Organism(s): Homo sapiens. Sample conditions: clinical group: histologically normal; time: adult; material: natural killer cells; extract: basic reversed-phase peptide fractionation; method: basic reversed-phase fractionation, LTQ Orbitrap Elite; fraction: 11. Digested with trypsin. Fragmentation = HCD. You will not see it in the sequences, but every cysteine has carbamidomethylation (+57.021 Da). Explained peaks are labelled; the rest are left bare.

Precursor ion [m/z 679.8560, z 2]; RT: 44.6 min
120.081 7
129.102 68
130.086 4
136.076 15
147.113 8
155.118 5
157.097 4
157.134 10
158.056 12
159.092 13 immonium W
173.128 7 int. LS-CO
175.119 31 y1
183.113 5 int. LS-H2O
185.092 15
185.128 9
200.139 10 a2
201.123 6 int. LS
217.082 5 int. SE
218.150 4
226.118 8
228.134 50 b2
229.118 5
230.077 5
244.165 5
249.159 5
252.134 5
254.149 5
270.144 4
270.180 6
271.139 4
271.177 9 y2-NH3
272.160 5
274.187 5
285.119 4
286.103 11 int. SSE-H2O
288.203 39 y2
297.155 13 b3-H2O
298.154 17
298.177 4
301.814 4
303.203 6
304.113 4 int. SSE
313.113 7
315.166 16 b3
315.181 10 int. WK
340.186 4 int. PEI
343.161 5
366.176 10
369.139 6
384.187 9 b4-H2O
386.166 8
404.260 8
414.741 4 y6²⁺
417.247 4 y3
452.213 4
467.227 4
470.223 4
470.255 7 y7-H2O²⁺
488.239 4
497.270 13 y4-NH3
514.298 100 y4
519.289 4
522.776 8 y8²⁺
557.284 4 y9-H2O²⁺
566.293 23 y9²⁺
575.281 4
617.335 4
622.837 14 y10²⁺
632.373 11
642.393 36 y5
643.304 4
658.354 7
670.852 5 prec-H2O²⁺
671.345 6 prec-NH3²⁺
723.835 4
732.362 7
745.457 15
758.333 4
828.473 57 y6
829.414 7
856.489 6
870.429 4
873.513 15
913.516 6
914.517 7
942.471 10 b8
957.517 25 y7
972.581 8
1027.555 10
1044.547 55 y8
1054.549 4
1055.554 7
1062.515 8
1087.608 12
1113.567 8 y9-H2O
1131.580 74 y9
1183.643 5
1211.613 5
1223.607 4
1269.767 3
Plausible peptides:
1. [+43.0058]-ALSSEWKPEIR	confident
PTMs: carbamylation on the N-terminus; Elemental formula: C60H95N17O19; Mass error: -1.2 ppm; Explained intensity: 58%; Bond coverage: 10 of 10; Protein: Neural cell adhesion molecule 1 (NCAM1, P13591); Protein's organism: Homo sapiens; Order not fixed by the main ion series: none